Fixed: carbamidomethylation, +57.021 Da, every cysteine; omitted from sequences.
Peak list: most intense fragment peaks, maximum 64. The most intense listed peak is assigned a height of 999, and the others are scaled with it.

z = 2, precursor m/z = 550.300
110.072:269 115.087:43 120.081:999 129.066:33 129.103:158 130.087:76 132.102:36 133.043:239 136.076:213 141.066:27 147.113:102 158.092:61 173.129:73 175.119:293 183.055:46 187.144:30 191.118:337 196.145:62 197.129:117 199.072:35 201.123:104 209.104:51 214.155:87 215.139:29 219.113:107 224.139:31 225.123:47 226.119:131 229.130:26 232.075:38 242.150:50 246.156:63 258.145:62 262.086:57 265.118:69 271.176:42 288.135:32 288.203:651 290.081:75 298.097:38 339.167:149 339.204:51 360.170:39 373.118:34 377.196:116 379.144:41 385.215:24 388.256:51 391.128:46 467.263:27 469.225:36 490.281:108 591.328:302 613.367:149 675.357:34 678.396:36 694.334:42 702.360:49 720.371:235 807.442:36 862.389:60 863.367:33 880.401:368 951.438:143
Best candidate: QLNMPQIQK
Match probability: 0.90
Modified residues: none | Elemental formula: C47H82N14O14S | Matched intensity: 14% | Bond coverage: 4 of 8 | Neutral mass: 1098.585 Da | Order not fixed by the main ion series: Q1-L2, N3-M4, P5-Q6, I7-Q8
Matched peaks: y1-18 129.10 | y1-17 130.09 | y1 147.11 | a2 214.16 | b2-18 224.14 | b2-17 225.12 | b2 242.15 | y2-17 258.15 | b3-17 339.17 | y3 388.26 | b4-18 469.23 | y5 613.37 | b6-18 694.33

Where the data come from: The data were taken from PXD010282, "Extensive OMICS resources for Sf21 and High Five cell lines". The study covers Spodoptera frugiperda and Trichoplusia ni. Experimental condition: strain: Sf21; material: cells; extract: tryptic peptides, high pH reversed-phase prefractionated; method: MaxQuant Andromeda peak list, HCD FTMS. The peptides come from proteins digested with trypsin. Fragment peaks have been charge-reduced to 1+ wherever their charge could be determined.